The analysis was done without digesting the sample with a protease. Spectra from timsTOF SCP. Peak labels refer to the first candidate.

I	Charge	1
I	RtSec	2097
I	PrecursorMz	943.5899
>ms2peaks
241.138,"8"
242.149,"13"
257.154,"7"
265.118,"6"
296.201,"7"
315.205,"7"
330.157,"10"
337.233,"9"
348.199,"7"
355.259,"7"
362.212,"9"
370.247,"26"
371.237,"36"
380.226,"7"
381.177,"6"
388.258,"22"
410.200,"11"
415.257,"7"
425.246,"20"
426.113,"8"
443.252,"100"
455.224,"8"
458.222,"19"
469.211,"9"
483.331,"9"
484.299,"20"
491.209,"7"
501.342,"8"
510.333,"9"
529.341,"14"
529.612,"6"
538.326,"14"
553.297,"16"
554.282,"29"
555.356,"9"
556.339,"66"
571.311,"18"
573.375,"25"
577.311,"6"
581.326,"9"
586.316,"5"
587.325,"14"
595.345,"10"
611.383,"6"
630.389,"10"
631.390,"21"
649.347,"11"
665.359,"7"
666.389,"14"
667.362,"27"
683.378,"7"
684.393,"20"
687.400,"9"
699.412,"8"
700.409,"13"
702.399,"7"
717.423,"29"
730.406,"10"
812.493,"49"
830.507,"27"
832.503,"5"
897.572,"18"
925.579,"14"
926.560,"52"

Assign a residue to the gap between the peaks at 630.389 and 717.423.
It works out to 87.034, which fits serine (S) (residue mass 87.032).

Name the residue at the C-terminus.
Leucine or isoleucine, L/I.

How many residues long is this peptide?
8 amino acid residues.

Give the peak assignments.
388.258 [y3 +QKL]; 501.342 [y4 +L]; 630.389 [y5 +E]; 717.423 [y6 +S]; 830.507 [y7 +I]; 443.252 [b4]; 556.339 [b5 +L]; 684.393 [b6 +Q]; 812.493 [b7 +K]; 370.247 [y3-H2O]; 483.331 [y4-H2O]; 699.412 [y6-H2O]; 425.246 [b4-H2O]; 538.326 [b5-H2O]; 666.389 [b6-H2O]; 667.362 [b6-NH3]; 415.257 [a4]; 925.579 [parent-H2O]; 926.560 [parent-NH3]; 242.149 [int. LQ]; 458.222 [int. SELQ]

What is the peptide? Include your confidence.
LISELQKL
Estimated confidence: high